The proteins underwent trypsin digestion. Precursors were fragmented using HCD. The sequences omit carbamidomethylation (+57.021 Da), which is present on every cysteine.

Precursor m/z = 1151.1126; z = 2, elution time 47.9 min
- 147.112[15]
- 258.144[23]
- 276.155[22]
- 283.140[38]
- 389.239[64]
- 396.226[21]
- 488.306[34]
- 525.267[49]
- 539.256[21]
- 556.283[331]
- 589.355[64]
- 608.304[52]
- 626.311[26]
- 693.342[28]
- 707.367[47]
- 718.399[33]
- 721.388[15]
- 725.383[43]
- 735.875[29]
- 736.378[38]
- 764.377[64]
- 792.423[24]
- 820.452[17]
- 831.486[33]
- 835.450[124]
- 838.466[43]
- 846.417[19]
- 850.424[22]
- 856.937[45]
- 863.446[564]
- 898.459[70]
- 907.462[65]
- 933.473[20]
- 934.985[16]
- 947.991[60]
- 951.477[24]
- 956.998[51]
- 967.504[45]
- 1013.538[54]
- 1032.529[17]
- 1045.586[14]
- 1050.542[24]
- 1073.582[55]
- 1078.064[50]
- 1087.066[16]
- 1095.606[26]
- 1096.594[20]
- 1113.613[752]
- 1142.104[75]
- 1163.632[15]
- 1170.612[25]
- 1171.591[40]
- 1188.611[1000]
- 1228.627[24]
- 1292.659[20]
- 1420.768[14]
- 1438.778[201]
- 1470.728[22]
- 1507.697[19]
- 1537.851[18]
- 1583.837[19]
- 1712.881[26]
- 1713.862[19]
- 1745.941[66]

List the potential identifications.
RAVGGDHAVPLDPGQLETVLEK
Reliability: 99%

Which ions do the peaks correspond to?
147.112	y1
258.144	y2-H2O
276.155	y2
283.140	internal PGQ
389.239	y3
396.226	internal PGQL
488.306	y4
525.267	internal PGQLE
539.256	b6-NH3
556.283	b6
589.355	y5
608.304	internal PLDPGQ
626.311	internal PGQLET
693.342	b7
718.399	y6
735.875	b15²⁺
736.378	b15²⁺+i
764.377	b8
792.423	b16²⁺
831.486	y7
835.450	a9
846.417	b9-NH3
856.937	b17²⁺
863.446	b9
898.459	b18-H2O²⁺
907.462	b18²⁺
947.991	b19-H2O²⁺
956.998	b19²⁺
1013.538	b20²⁺
1045.586	a11
1073.582	b11
1078.064	b21²⁺
1095.606	y10-H2O
1096.594	y10-NH3
1113.613	y10
1142.104	precursor-H2O²⁺
1170.612	b12-H2O
1171.591	b12-NH3
1188.611	b12
1420.768	y13-H2O
1438.778	y13
1470.728	b15
1537.851	y14
1583.837	b16
1712.881	b17
1745.941	y16

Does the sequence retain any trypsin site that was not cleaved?
Yes, 1: after R1.

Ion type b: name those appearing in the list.
b6, b7, b8, b9, b11, b12, b15, b16, b17, b18, b19, b20 and b21.

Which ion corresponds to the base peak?
Assignment for m/z 1188.611: b12, i.e. the first 12 residues (RAVGGDHAVPLD), charge 1+.